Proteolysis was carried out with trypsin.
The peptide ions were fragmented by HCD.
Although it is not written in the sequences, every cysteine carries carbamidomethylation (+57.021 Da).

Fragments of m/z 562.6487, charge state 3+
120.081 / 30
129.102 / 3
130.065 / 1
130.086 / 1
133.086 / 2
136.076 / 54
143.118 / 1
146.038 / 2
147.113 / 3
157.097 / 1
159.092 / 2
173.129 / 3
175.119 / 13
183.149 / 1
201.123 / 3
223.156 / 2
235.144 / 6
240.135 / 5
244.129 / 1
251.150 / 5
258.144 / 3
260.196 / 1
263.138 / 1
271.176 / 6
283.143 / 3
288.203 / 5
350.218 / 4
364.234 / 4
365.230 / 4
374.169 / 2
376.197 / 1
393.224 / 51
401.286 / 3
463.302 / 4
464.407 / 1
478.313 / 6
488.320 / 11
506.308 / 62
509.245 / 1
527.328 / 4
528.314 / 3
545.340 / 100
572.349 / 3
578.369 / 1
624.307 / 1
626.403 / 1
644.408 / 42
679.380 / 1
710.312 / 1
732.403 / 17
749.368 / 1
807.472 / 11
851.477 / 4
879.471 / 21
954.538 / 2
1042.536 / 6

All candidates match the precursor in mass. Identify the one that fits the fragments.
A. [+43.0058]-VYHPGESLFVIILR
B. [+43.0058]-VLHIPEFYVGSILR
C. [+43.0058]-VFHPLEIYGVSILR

B = [+43.0058]-VLHIPEFYVGSILR.

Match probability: 0.99
Assignments:
175.119 → y(1)
288.203 → y(2)
401.286 → y(3)
488.320 → y(4)
545.340 → y(5)
644.408 → y(6)
807.472 → y(7)
954.538 → y(8)
393.224 → b(3)
506.308 → b(4)
732.403 → b(6)
879.471 → b(7)
1042.536 → b(8)
271.176 → y(2)-NH3
527.328 → y(5)-H2O
528.314 → y(5)-NH3
626.403 → y(6)-H2O
365.230 → a(3)
478.313 → a(4)
851.477 → a(7)
129.102 → internal VG-CO
157.097 → internal VG
173.129 → internal SI-CO
201.123 → internal SI
223.156 → internal LH-CO
235.144 → internal YV-CO
240.135 → internal GSI-H2O
244.129 → internal VGS
251.150 → internal LH
258.144 → internal GSI
263.138 → internal YV
364.234 → internal LHI
374.169 → internal PEF
120.081 → immonium F
136.076 → immonium Y